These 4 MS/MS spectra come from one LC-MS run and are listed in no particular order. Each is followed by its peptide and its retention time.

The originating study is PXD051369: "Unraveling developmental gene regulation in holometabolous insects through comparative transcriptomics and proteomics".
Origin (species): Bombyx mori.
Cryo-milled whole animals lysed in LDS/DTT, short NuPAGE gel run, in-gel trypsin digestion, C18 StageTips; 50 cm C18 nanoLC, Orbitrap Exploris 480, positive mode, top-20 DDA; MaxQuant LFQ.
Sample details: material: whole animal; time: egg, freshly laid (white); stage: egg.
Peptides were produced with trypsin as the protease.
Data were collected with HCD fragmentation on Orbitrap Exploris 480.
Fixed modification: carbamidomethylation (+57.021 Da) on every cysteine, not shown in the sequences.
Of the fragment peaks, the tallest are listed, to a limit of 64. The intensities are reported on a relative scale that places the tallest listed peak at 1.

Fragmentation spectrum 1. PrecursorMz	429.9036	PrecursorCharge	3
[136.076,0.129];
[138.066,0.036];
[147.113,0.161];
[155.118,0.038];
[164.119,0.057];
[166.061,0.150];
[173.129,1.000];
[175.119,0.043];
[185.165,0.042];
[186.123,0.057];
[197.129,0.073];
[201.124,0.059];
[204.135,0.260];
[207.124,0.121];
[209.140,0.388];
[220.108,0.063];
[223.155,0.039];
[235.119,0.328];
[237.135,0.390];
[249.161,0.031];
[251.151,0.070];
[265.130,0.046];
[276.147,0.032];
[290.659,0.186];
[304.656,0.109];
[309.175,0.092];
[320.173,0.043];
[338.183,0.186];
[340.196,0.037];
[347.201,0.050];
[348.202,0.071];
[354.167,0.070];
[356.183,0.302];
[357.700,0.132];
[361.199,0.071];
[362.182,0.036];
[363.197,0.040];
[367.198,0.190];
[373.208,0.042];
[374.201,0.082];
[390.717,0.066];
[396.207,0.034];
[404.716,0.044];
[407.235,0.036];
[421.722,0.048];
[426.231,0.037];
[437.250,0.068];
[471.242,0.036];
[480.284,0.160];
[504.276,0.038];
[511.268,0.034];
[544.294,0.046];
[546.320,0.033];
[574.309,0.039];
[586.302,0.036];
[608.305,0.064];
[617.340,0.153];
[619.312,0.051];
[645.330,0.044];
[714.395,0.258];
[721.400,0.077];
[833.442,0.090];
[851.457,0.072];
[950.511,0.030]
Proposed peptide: TVHVHPHLYGK (secure, 99%)
Peak identities:
y1 147.11
y2 204.14
y3 367.20
y4 480.28
y5 617.34
y5(2+) 309.18
y6 714.40
y6(2+) 357.70
y7 851.46
y7(2+) 426.23
y9(2+) 544.29
y9(3+) 363.20
b2 201.12
b3 338.18
b4 437.25
b5 574.31
b7(2+) 404.72
y2-18 186.12
b3-18 320.17
a2 173.13
a5 546.32
internal HP-28 207.12
internal VH-28 209.14
internal HL-28 223.16
internal HP 235.12
internal VH 237.14
internal HL 251.15
internal PHL 348.20
internal PHLY 511.27
immonium Y 136.08
RT: 38.2 min

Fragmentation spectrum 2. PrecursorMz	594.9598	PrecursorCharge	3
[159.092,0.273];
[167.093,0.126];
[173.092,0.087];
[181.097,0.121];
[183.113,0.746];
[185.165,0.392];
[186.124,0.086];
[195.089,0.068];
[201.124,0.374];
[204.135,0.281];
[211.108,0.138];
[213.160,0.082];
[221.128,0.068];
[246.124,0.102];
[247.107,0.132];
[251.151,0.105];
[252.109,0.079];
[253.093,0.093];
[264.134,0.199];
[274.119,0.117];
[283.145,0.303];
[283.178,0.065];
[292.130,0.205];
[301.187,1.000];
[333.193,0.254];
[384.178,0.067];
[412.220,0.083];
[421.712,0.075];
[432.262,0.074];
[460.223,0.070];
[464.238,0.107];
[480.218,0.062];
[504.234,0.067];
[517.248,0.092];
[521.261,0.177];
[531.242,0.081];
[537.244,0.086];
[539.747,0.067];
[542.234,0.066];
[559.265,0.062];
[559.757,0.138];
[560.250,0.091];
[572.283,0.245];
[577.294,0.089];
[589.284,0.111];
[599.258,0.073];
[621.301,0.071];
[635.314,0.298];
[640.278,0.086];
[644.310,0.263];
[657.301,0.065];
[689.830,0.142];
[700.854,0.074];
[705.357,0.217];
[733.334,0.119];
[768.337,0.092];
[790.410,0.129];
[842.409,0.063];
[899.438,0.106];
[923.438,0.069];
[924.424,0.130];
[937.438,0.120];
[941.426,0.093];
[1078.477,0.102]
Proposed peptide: QYIHDQVGHGAFEPGK (secure, 99%)
Peak identities:
y2 204.14
y3 301.19
y5 577.29
y7 705.36
y8 842.41
y8(2+) 421.71
y9 899.44
y12(2+) 621.30
y13(2+) 689.83
y13(3+) 460.22
b2 292.13
b5 657.30
y2-18 186.12
y3-18 283.18
y4-18 412.22
b2-18 274.12
b5-17 640.28
b6-17 768.34
b6-18(2+) 384.18
b8-18 923.44
b8-17 924.42
b9-17(2+) 531.24
b10-18(2+) 559.27
b10-17(2+) 559.76
b13-17(2+) 733.33
a2 264.13
parent-17(3+) 589.28
internal GHG 252.11
internal HDQV 480.22
RT: 65.8 min

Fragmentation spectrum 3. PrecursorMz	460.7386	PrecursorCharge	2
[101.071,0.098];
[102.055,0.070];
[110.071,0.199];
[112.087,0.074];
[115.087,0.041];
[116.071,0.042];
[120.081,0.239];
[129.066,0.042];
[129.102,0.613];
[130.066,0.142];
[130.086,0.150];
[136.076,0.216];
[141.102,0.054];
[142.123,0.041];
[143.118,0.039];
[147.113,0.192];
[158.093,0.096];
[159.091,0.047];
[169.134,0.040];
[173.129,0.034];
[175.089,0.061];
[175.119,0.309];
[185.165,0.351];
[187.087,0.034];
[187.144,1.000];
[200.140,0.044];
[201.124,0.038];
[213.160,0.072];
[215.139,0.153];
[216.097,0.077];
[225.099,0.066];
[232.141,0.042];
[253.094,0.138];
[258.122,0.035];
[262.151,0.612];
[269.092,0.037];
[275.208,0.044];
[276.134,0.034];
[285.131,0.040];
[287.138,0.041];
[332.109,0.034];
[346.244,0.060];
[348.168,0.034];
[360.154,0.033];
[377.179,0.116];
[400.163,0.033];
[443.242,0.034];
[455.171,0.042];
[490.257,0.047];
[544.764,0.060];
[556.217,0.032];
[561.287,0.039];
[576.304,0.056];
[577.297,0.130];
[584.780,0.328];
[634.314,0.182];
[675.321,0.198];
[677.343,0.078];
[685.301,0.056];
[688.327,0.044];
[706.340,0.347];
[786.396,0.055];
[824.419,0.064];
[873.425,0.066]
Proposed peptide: TIESIN(deam)SR (secure, 99%)
Peak identities:
y1 175.12
y2 262.15
y3 377.18
y5 577.30
y6 706.34
b2 215.14
y1-17 158.09
y3-17 360.15
y6-18 688.33
a2 187.14
immonium E 102.06
immonium R-17 112.09
RT: 35.9 min

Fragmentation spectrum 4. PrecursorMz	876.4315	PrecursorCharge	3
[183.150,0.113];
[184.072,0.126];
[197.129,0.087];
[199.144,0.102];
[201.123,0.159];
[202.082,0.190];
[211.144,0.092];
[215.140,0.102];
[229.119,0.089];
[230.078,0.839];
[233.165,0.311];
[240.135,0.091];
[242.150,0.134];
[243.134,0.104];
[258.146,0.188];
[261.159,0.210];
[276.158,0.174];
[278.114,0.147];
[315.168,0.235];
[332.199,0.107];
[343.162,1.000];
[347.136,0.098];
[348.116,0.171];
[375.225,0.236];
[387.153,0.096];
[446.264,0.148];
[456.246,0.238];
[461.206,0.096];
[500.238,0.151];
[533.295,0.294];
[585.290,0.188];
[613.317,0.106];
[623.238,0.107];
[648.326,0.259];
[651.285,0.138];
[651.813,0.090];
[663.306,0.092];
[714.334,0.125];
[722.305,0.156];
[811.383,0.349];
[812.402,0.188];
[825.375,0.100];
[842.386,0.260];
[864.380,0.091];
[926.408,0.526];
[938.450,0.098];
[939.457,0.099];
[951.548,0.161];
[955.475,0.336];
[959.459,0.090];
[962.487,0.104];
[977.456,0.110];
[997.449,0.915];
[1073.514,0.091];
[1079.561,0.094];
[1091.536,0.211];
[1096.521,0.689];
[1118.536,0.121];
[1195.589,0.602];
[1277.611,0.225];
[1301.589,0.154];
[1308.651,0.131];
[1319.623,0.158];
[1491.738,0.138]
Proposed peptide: NDILEEQLYNSIVVADYDSAVEK (secure, 99%)
Peak identities:
y2 276.16
y3 375.23
y4 446.26
y5 533.30
y6 648.33
y7 811.38
y8 926.41
y9 997.45
y10 1096.52
y11 1195.59
b2 230.08
b3 343.16
b4 456.25
b5 585.29
b6 714.33
b7 842.39
b8 955.48
b9 1118.54
b11 1319.62
y2-18 258.15
y14-18 1491.74
b7-17 825.38
b8-17 938.45
b11-18 1301.59
a2 202.08
a3 315.17
internal VV 199.14
internal SI 201.12
internal LE-28 215.14
internal DI 229.12
internal QL 242.15
internal LE 243.13
internal YN 278.11
internal EEQ 387.15
internal LEEQ 500.24
b8-17 13C 939.46
RT: 112.1 min